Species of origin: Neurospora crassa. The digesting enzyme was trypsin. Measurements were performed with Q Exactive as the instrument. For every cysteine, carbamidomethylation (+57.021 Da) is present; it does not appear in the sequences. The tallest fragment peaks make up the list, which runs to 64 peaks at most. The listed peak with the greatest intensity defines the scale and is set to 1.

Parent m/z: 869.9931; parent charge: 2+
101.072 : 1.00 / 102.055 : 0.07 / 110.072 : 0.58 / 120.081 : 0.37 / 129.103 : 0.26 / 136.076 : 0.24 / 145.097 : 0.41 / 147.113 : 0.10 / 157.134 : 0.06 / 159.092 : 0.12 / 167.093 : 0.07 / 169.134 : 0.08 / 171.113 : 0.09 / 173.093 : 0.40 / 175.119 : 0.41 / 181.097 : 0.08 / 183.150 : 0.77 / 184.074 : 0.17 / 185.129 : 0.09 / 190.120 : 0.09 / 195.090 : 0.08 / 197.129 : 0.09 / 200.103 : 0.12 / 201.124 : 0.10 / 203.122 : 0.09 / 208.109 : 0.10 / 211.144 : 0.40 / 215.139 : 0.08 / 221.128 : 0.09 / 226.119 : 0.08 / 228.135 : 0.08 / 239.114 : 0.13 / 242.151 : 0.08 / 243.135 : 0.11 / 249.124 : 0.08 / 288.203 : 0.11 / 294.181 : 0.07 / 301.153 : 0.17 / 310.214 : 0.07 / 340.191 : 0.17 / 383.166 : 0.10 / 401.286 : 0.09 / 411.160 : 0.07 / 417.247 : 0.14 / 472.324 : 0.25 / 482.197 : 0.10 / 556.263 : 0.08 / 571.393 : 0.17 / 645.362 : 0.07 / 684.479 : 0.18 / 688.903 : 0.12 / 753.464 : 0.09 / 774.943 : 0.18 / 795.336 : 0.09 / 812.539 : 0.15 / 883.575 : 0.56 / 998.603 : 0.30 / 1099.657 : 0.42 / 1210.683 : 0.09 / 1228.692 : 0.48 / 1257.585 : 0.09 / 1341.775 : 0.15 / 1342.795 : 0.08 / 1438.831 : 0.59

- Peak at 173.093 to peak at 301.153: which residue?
  Here the gap is 128.060, a match for glutamine (Q) with its residue mass of 128.059.

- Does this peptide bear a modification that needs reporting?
  Modifications to report: none.

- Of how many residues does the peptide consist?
  Peptide length = 16 residues.

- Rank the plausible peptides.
  TAQPIETDAQLVALLR
Assignment confidence: 99%

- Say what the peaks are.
    101.072 Q immonium
  102.055 E immonium
  145.097 a2
  157.134 int(AL-CO)
  171.113 int(VA)
  173.093 b2
  175.119 y1
  183.150 int(PI-CO)
  185.129 int(AL)
  200.103 int(AQ)
  211.144 int(PI)
  215.139 int(IE-CO)
  226.119 int(QP)
  242.151 int(QL)
  243.135 int(IE)
  288.203 y2
  301.153 b3
  401.286 y3
  472.324 y4
  556.263 int(PIETD)
  571.393 y5
  684.479 y6
  774.943 y14-H2O 2+
  812.539 y7
  883.575 y8
  998.603 y9
  1099.657 y10
  1210.683 y11-H2O
  1228.692 y11
  1341.775 y12
  1438.831 y13

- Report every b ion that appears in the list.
  b2 and b3.

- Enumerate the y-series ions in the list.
  y1, y2, y3, y4, y5, y6, y7, y8, y9, y10, y11, y12 and y13.

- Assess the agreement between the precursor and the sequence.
  Using the theoretical m/z of 869.9885, one obtains an error of +5.3 ppm.